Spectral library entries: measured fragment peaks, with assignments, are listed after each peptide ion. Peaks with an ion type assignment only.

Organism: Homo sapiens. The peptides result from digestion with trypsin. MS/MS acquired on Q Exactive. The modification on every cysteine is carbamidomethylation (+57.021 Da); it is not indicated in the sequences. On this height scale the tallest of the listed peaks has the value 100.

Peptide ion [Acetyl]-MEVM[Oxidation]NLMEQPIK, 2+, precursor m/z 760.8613
130.085	20	y1-NH3
147.112	55	y1
174.058	77	b1
211.144	11	PI internal
226.116	6	QP internal
240.097	7	EQ-H2O internal
247.109	7	VM[Oxidation] internal
258.108	5	EQ internal
260.197	8	y2
262.086	10	M[Oxidation]N internal
303.101	89	b2
357.248	100	y3
361.155	8	VM[Oxidation]N internal
402.168	57	b3
468.282	32	y4-NH3
485.306	8	y4
596.338	8	y5-H2O
614.347	26	y5
745.390	26	y6
972.517	36	y8
1055.557	31	y9-CH4SO
Confidence in the match: very strong

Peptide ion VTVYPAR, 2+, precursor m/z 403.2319
136.076	21	imm(Y)
141.103	1	PA-CO internal
158.092	5	y1-NH3
169.097	6	PA internal
173.128	56	a2
175.119	38	y1
183.113	22	b2-H2O
201.123	22	b2
235.144	13	VY-CO internal
246.156	2	y2
263.139	2	VY internal
282.181	9	b3-H2O
326.182	30	y3-NH3
343.208	49	y3
489.245	9	y4-NH3
506.272	69	y4
605.340	100	y5
706.387	49	y6
Confidence in the match: very strong